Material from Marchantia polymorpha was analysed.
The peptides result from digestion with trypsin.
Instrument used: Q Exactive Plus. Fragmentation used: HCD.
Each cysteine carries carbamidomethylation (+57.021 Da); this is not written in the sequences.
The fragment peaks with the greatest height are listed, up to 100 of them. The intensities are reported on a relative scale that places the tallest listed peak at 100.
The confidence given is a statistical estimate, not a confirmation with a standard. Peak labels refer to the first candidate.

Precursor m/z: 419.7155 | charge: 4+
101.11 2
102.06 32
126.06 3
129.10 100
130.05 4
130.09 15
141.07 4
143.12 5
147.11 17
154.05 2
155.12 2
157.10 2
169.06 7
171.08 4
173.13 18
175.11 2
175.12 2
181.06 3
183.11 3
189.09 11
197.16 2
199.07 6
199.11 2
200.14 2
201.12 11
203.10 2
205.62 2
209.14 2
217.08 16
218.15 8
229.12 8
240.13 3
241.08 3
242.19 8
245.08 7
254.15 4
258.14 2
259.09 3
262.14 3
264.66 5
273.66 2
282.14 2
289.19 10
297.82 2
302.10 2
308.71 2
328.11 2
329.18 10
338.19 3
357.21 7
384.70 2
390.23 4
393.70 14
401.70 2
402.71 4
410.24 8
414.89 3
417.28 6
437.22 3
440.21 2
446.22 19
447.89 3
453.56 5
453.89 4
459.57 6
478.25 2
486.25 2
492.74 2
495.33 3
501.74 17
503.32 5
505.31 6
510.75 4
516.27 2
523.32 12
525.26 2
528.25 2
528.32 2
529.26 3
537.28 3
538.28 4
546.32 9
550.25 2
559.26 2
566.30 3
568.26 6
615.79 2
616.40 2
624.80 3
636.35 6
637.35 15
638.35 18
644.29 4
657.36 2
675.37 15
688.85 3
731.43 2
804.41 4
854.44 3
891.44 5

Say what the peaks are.
mz,ion
147.11,y1+ +K
218.15,y2+ +A
289.19,y3+ +A
417.28,y4+ +K
209.14,y4++
546.32,y5+ +E
273.66,y5++
675.37,y6+ +E
338.19,y6++
804.41,y7+ +E
402.71,y7++
891.44,y8+ +S
446.22,y8++
297.82,y8+++
510.75,y9++ +E
568.26,y10++ +D
624.80,y11++ +L
688.85,y12++ +K
459.57,y12+++
516.27,y14+++ +GL
129.10,y1-H2O+
130.09,y1-NH3+
200.14,y2-H2O+
201.12,y2-NH3+
264.66,y5-H2O++
657.36,y6-H2O+
329.18,y6-H2O++
393.70,y7-H2O++
437.22,y8-H2O++
501.74,y9-H2O++
559.26,y10-H2O++
615.79,y11-H2O++
169.06,b2-H2O+
282.14,b3-H2O+
410.24,b4-H2O+
205.62,b4-H2O++
523.32,b5-H2O+
638.35,b6-H2O+
102.06,a1+
189.09,internal ES-CO
199.07,internal ES-H2O
217.08,internal ES
229.12,internal LD
240.13,internal EK-H2O
241.08,internal EE-H2O
242.19,internal LK
245.08,internal DE
258.14,internal EK
259.09,internal EE
357.21,internal KLD
486.25,internal KLDE
101.11,Imm-K

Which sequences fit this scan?
EGLKLDESEEEKAAK (0.99)
Likely also present: KDEGVDLLKDK, charge 3, m/z 420.57; its peaks: y2+ 262.14, y3+ 390.23, y4+ 503.32, b5+ 529.26, y5+ 616.40, b6+ 644.29, y6+ 731.43